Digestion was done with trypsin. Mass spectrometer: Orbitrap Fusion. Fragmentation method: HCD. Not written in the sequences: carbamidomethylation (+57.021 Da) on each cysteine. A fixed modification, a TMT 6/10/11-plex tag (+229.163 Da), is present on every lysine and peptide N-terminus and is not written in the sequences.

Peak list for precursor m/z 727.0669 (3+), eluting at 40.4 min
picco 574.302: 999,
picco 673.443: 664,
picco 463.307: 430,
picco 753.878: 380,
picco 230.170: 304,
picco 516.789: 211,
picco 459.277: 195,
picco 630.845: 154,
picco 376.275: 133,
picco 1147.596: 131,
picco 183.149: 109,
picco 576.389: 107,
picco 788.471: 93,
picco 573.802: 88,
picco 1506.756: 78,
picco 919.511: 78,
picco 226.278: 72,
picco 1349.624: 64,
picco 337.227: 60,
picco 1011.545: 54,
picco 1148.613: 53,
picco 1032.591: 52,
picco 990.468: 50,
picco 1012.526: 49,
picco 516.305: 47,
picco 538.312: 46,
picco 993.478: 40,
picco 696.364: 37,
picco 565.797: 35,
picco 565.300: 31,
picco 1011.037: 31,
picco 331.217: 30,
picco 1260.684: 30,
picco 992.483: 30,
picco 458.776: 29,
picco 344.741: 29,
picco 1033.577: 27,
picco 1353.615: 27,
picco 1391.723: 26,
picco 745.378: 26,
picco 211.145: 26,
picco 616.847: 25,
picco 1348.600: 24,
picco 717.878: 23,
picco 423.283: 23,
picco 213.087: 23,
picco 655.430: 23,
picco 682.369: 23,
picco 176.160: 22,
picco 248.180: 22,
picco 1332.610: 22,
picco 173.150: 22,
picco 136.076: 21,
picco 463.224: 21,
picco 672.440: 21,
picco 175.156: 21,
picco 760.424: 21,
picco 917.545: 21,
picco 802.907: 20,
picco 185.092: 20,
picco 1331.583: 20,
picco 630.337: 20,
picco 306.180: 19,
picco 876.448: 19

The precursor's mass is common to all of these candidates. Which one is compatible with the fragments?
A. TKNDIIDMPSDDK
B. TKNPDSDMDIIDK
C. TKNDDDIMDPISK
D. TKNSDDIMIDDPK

TKNDDDIMDPISK, option C. Number of matched b and y ions: 5 for A, 3 for B, 20 for C and 5 for D.

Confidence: 0.99
Peak annotations: {"183.149": "int PI-CO", "185.092": "int DP-CO", "211.145": "int PI", "213.087": "int DP", "230.170": "whole tag", "331.217": "b1", "337.227": "y4²⁺", "344.741": "b2²⁺", "376.275": "y1", "459.277": "b4²⁺", "463.307": "y2", "516.789": "b5²⁺", "565.300": "b6-H2O²⁺", "565.797": "b6-H2O²⁺+i", "574.302": "b6²⁺", "576.389": "y3", "630.845": "b7²⁺", "655.430": "y4-H2O", "673.443": "y4", "696.364": "b8²⁺", "753.878": "b9²⁺", "788.471": "y5", "917.545": "b4", "919.511": "y6", "1147.596": "b6", "1260.684": "b7", "1391.723": "b8", "1506.756": "b9"}